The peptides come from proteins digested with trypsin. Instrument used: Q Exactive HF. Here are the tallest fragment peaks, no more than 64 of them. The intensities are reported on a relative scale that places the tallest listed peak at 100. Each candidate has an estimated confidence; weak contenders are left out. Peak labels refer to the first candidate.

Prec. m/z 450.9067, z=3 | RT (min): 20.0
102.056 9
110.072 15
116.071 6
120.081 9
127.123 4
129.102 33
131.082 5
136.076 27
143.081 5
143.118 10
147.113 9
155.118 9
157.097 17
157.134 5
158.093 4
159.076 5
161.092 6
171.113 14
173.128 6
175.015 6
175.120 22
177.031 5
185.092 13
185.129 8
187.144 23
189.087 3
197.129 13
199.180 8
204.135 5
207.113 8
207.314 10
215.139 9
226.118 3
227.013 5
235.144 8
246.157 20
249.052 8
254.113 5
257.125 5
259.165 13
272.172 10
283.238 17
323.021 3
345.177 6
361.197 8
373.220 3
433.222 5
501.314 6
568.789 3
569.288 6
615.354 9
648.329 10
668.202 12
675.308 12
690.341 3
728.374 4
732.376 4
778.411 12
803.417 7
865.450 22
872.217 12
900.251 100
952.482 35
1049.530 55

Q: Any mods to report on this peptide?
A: No modification to report.

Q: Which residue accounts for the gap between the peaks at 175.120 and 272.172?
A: The spacing of 97.052 matches proline (P), whose residue mass is 97.053.

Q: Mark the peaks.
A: 175.120 is y1, 272.172 is y2, 373.220 is y3, 501.314 is y4, 615.354 is y5, 778.411 is y6, 865.450 is y7, 433.222 is y7++, 952.482 is y8, 1049.530 is y9, 568.789 is y10++, 215.139 is b2, 158.093 is y1-NH3, 197.129 is b2-H2O, 187.144 is a2, 136.076 is Y immonium

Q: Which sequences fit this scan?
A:
1. ITSPSSYNKTPR 0.99